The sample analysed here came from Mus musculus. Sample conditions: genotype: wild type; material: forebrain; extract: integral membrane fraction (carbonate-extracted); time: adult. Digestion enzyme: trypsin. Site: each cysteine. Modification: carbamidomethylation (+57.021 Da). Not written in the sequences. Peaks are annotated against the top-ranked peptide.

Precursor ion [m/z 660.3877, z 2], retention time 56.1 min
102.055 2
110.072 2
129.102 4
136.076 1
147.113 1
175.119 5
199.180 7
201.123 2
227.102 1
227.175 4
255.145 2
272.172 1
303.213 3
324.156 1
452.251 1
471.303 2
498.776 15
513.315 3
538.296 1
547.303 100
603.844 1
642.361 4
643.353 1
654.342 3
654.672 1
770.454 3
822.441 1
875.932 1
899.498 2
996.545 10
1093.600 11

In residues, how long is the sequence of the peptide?
The peptide is 12 residues long.

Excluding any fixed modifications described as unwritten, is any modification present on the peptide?
No, none to report.

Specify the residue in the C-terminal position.
R, that is, arginine.

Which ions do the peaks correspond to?
175.12 (y1); 272.17 (y2); 513.32 (y5); 642.36 (y6); 770.45 (y7); 899.50 (y8); 996.55 (y9); 498.78 (y9^2); 1093.60 (y10); 547.30 (y10^2); 603.84 (y11^2); 227.18 (b2); 255.15 (y2-NH3); 538.30 (y10-H2O^2); 199.18 (a2); 227.10 (internal PE); 324.16 (internal PPE); 452.25 (internal PPEK); 102.06 (imm(E))

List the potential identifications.
ILPPEKEGALPR
Conf.: 0.99

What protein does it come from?
Plasma membrane calcium-transporting ATPase 2 (Atp2b2, Q9R0K7), residues 507 to 518 (shared; other genes: 1).

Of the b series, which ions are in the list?
b2.